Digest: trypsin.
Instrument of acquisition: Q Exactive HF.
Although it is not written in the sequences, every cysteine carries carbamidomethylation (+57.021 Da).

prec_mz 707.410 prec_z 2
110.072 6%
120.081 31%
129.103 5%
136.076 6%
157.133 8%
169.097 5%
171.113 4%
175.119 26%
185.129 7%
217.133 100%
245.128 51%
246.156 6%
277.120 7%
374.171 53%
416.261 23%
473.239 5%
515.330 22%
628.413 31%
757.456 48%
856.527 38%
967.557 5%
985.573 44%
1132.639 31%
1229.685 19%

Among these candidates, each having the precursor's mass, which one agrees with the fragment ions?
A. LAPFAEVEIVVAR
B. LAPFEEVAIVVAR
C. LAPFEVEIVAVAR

Option C.

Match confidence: high, 99%
Marked peaks:
  120.08 immonium F
  157.13 a2
  169.10 AP internal
  171.11 VA internal
  175.12 y1
  185.13 b2
  217.13 PF-CO internal
  245.13 PF internal
  246.16 y2
  277.12 FE internal
  374.17 PFE internal
  416.26 y4
  473.24 PFEV internal
  515.33 y5
  628.41 y6
  757.46 y7
  856.53 y8
  967.56 y9-H2O
  985.57 y9
  1132.64 y10
  1229.69 y11